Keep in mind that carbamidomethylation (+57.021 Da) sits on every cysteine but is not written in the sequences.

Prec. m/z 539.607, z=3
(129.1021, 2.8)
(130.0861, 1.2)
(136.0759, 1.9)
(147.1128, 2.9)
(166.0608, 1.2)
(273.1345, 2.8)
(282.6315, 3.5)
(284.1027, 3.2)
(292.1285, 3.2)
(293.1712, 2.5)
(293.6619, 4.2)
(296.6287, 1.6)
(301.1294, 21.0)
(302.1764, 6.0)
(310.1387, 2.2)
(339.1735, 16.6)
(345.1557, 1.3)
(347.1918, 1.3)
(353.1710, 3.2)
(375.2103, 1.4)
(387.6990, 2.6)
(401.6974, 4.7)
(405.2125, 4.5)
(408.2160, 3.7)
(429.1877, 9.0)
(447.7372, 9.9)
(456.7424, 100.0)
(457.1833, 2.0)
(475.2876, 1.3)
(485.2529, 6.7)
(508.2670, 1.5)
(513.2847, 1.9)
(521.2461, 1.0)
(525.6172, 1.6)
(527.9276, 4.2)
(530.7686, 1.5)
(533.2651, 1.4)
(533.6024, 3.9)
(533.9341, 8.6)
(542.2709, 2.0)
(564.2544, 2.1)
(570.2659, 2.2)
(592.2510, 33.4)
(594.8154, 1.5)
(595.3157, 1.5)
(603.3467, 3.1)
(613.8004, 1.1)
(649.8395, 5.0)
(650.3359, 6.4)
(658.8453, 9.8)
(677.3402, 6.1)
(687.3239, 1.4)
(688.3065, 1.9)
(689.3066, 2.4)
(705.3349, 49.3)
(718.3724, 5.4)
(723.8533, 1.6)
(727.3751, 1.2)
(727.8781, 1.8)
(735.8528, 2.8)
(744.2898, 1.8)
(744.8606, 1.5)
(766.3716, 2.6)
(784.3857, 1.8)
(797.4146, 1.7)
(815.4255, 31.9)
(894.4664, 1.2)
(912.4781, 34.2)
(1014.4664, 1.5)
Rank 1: YHQYIPPDQKAEK (confidence 99%)
Formula: C74H109N19O22 | Theoretical neutral mass: 1615.7995 Da | Explained intensity: 88% | Bond coverage: 11 of 12 | Stretches of unproven order: A11-E12
Fragment ions: 456.7424 is y8^2+ | 705.3349 is b5 | 912.4781 is y8 | 592.2510 is b4 | 815.4255 is y7 | 301.1294 is b2 | 447.7372 is y8-18^2+ | 658.8453 is y11^2+ | 429.1877 is b3 | 533.9341 is precursor-17^3+ | 485.2529 is y12^3+ | 650.3359 is y11-17^2+ | 677.3402 is a5 | 302.1764 is y5^2+ | 718.3724 is y6 | 649.8395 is y11-18^2+ | 401.6974 is b6^2+ | 405.2125 is QYI internal | 293.6619 is y5-17^2+ | 533.6024 is precursor-18^3+ | 408.2160 is y7^2+ | 292.1285 is QY internal | 353.1710 is b5^2+ | 603.3467 is y5 | 147.1128 is y1 | 129.1021 is y1-18 | 735.8528 is b12^2+ | 273.1345 is a2 | 293.1712 is y5-18^2+ | 310.1387 is PPD internal | 564.2544 is a4 | 542.2709 is HQYI internal | 136.0759 is immonium Y | 513.2847 is y9^2+ | 688.3065 is b5-17 | 727.8781 is y12^2+ iso1 | 797.4146 is y7-18 | 296.6287 is b4^2+ | 1014.4664 is b8 | 595.3157 is y10^2+ iso1 | 594.8154 is y10^2+ | 687.3239 is b5-18 | 347.1918 is y3 | 475.2876 is y4 | 894.4664 is y8-18 | 130.0861 is y1-17 | 727.3751 is y12^2+

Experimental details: Experimental condition: run type: standard. Fragmented by HCD. Sample: chemically synthesised peptides.